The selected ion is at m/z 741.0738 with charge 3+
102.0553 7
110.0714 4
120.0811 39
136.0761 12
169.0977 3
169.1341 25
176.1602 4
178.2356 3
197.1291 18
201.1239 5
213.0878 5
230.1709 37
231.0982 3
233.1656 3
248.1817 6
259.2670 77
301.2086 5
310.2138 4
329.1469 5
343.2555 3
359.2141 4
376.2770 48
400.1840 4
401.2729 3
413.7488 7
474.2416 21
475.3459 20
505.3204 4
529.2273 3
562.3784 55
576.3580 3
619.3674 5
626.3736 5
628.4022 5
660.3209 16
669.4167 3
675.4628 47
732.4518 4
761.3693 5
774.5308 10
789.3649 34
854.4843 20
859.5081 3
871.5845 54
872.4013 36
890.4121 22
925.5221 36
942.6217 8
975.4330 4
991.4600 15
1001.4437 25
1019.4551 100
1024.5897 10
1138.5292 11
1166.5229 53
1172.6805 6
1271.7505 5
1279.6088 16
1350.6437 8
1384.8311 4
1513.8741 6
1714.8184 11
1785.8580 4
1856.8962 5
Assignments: imm(E) = 102.0553, imm(F) = 120.0811, internal AP = 169.0977, internal PV-CO = 169.1341, internal PV = 197.1291, internal LS = 201.1239, internal ET-H2O = 213.0878, intact tag = 230.1709, internal ET = 231.0982, internal PVL = 310.2138, b1 = 359.2141, y1 = 376.2770, b2 = 474.2416, y2 = 475.3459, y3 = 562.3784, b3 = 660.3209, y4 = 675.4628, a4 = 761.3693, y5 = 774.5308, b4 = 789.3649, y6 = 871.5845, b5-H2O = 872.4013, b5 = 890.4121, y7 = 942.6217, a6 = 991.4600, b6-H2O = 1001.4437, b6 = 1019.4551, a7 = 1138.5292, b7 = 1166.5229, b8 = 1279.6088, b9 = 1350.6437
Best candidate: [TMT6plex]-EDWETEFLAPVLSVK[TMT6plex] (very high)
Explained intensity: 73%
Bond coverage: 14 of 14
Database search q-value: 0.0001
Protein match: Gamma-glutamyl phosphate reductase (proA, P39821)
Location: 305-319

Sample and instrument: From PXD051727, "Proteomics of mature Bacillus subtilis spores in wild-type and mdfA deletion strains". Sample species: Bacillus subtilis PY79. The sample: strain: PY79; material: mature spores; extract: high pH reversed-phase peptide fraction; fraction: 4. Enzymatic digestion was performed using trypsin. Data acquired on Orbitrap Fusion.